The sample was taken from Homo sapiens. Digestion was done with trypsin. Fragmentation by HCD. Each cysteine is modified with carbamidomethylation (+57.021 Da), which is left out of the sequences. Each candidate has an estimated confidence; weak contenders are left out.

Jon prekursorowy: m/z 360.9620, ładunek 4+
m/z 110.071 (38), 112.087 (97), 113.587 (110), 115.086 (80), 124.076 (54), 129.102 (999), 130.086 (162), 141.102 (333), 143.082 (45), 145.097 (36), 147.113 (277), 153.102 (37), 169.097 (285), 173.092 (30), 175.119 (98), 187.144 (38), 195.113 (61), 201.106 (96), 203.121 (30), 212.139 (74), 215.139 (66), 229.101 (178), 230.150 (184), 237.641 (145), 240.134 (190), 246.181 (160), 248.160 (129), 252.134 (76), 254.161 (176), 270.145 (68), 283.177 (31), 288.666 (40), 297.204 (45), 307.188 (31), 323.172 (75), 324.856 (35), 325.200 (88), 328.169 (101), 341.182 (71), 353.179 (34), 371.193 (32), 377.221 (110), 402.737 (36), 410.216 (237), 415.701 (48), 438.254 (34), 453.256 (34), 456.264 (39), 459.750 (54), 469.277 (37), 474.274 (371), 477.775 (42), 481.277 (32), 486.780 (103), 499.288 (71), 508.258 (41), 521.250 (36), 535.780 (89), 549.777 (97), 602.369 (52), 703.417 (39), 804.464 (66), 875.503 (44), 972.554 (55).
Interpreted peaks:
147.113 y1 +K
246.181 y2 +V
377.221 y3 +M
474.274 y4 +P
237.641 y4(2+)
602.369 y5 +K
703.417 y6 +T
804.464 y7 +T
402.737 y7(2+)
875.503 y8 +A
438.254 y8(2+)
972.554 y9 +P
486.780 y9(2+)
324.856 y9(3+)
169.097 b2 +PA
240.134 b3 +A
341.182 b4 +T
469.277 b5 +K
129.102 y1-H2O
130.086 y1-NH3
456.264 y4-H2O
477.775 y9-H2O(2+)
323.172 b4-H2O
141.102 a2
212.139 a3
115.086 int(AA-CO)
143.082 int(AA)
145.097 int(AT-CO)
173.092 int(AT)
201.106 int(PM-CO)
229.101 int(PM)
230.150 int(TK)
252.134 int(PAT-H2O)
270.145 int(PAT)
328.169 int(PMV)
371.193 int(PATT)
499.288 int(PATTK)
Match: PAATKPATTKPMVK
Estimated confidence: secure
Could also be: none in contention
Mods: none
Elemental formula: C64H113N17O18S
Mass error: +1.3 ppm
Bonds covered: 12 of 13
Protein: Collagen alpha-3(VI) chain (COL6A3, P12111)
Location: 2977-2990
Observed mass: 1439.819 Da
Residues the ladder does not order: P1-A2